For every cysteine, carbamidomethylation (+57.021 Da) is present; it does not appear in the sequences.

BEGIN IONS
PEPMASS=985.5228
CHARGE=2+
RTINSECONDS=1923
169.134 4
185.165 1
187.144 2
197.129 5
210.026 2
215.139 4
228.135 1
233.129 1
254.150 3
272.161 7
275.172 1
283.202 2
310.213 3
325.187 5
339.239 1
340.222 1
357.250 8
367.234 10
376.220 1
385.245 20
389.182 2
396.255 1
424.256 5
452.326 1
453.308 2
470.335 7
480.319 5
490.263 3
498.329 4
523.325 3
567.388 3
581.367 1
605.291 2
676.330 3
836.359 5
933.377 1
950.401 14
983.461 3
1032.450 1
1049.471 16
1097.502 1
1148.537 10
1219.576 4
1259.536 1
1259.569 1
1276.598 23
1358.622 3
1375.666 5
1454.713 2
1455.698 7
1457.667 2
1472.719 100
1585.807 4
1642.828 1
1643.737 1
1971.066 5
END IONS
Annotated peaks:
m/z 275.172: y3+ +GAK
m/z 376.220: y4+ +T
m/z 490.263: y5+ +N
m/z 605.291: y6+ +D
m/z 676.330: y7+ +A
m/z 836.359: y8+ +C
m/z 950.401: y9+ +N
m/z 1049.471: y10+ +V
m/z 1148.537: y11+ +V
m/z 1219.576: y12+ +A
m/z 1276.598: y13+ +G
m/z 1375.666: y14+ +V
m/z 1472.719: y15+ +P
m/z 1585.807: y16+ +L
m/z 1642.828: y17+ +G
m/z 215.139: b2+ +IT
m/z 385.245: b4+ +LG
m/z 498.329: b5+ +L
m/z 933.377: y9-NH3+
m/z 1032.450: y10-NH3+
m/z 1259.569: y13-NH3+
m/z 1454.713: y15-H2O+
m/z 1455.698: y15-NH3+
m/z 197.129: b2-H2O+
m/z 310.213: b3-H2O+
m/z 367.234: b4-H2O+
m/z 480.319: b5-H2O+
m/z 187.144: a2+
m/z 357.250: a4+
m/z 470.335: a5+
m/z 228.135: VGA internal
m/z 254.150: PVG internal
m/z 272.161: TLG internal
m/z 325.187: PVGA internal
m/z 424.256: PVGAV internal
m/z 523.325: PVGAVV internal
Leading candidate: ITLGLPVGAVVNCADNTGAK
Estimated confidence: confident, 99%
Mods: only the fixed ones
Share of listed intensity explained: 88%
Bonds covered: 16 of 19
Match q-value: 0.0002
Protein: 60S ribosomal protein L23, putative (ACA1_203760, L8GW62)
Position in protein: 16-35

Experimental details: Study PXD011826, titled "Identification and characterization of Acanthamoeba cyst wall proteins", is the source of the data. Sample source (organism): Acanthamoeba castellanii str. Neff. Sample details: strain: Neff; material: purified mature cyst walls. The proteins had been digested by trypsin.